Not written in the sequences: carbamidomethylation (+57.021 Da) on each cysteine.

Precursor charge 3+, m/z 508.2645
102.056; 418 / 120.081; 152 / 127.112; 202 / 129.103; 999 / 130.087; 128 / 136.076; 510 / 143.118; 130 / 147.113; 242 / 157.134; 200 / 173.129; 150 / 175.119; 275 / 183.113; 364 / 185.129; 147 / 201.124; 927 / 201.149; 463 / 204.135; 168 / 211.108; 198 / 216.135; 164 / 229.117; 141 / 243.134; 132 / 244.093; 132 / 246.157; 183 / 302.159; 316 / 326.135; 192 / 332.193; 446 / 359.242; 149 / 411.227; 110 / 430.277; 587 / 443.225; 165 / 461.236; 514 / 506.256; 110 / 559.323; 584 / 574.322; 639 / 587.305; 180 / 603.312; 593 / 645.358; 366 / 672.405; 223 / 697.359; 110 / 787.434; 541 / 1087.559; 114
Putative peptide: LKETYNEALEGGAK [90%]
Modifications: none; Chemical formula: C66H107N17O24; Backbone bonds with an ion: 5 of 13; Protein: Uncharacterized protein (AXG93_3253s1090, A0A176WQE4); Position in protein: 243-256; Species: Marchantia polymorpha; Order not fixed by the main ion series: L1-E7, G11-A13
Labelled peaks:
mz,ion
102.056,imm(E)
129.103,y1-H2O
130.087,y1-NH3
136.076,imm(Y)
147.113,y1
201.124,y2-NH3
244.093,int EGG
332.193,y4
443.225,y5-H2O
461.236,y5
574.322,y6
645.358,y7

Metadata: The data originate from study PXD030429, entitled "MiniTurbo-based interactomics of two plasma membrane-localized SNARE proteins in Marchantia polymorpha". Taxonomy: Marchantia polymorpha. The digestion used trypsin. The measurements used Q Exactive as the mass spectrometer and HCD for fragmentation.